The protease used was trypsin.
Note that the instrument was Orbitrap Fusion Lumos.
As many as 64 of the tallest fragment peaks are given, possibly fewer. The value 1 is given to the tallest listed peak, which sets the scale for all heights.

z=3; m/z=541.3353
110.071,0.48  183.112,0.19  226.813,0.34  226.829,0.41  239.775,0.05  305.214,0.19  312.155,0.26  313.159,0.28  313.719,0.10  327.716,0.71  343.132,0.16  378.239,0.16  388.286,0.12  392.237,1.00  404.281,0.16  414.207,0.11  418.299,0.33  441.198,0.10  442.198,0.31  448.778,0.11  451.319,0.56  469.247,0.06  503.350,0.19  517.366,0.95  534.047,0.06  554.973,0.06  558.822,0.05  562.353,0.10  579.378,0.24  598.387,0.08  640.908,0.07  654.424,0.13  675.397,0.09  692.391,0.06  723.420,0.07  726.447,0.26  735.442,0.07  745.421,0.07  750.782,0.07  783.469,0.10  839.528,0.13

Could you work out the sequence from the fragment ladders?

The neutral mass calculated from the precursor m/z 541.3353 and charge 3+ is 1620.984 Da.

y ions in order from the C-terminus, measured from water plus a proton (19.018):
y1 451.319: +432.301 = K(+304.21)
y2 579.378: +128.059 = Q
y3 726.447: +147.069 = F
y4 839.528: +113.081 = L/I
What is left from the last y ion to MH+: 782.46 = an unresolved gap

b-ion ladder, read starting at the N-terminus, from a single proton (1.007):
b1 418.299: +417.292 = L/I with the terminal +304.21
b2 517.366: +99.067 = V
b3 654.424: +137.058 = H
b4 783.469: +129.045 = E

Record: peptide [TMTpro]-LVHELFQK[TMTpro], matched; mass 1620.985 Da, calculated. Caveat: nothing in these steps tells L from I.

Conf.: very strong
Labelled peaks: [(451.319, "y1"), (579.378, "y2"), (726.447, "y3"), (839.528, "y4"), (418.299, "b1"), (517.366, "b2"), (654.424, "b3"), (327.716, "b3++"), (783.469, "b4"), (392.237, "b4++"), (448.778, "b5++"), (562.353, "y2-NH3"), (110.071, "imm(H)"), (305.214, "intact tag")]